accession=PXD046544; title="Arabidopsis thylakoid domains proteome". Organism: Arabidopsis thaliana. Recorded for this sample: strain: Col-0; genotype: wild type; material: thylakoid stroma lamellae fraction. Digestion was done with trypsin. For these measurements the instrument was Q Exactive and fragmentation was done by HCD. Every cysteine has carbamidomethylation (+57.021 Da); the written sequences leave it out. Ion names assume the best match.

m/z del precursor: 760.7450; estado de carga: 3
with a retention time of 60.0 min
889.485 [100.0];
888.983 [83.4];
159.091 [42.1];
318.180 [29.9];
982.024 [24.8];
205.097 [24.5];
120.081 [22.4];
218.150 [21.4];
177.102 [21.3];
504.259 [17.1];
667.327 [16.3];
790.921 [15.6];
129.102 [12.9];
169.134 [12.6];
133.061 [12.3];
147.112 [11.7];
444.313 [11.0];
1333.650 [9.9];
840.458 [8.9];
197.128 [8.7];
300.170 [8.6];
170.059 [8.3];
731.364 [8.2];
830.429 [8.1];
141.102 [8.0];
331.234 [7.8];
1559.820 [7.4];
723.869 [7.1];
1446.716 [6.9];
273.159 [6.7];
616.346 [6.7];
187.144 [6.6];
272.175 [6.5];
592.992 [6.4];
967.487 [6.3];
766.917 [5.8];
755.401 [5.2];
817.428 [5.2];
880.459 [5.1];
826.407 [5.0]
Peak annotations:
- 889.485: y16++ M+1
- 888.983: y16++
- 159.091: imm W
- 318.180: b3+
- 982.024: y17++
- 205.097: b2+
- 120.081: imm F
- 218.150: y2+
- 177.102: a2+
- 504.259: b4+
- 790.921: y14++
- 129.102: y1-H2O+
- 169.134: internal PV-CO
- 147.112: y1+
- 444.313: y4+
- 840.458: y15++
- 197.128: internal PV
- 300.170: b3-H2O+
- 331.234: y3+
- 755.401: y13++
Putative IDs:
* GFIWPVAAYREFLNGDLIAK (99%)
PTMs: none | Chemical formula: C110H162N26O27 | Mass error: +1.3 ppm | Matched intensity: 76% | Backbone bonds with an ion: 10 of 19 | Observed mass: 2279.213 Da | Stretches of unproven order: G1-F2, A8-D16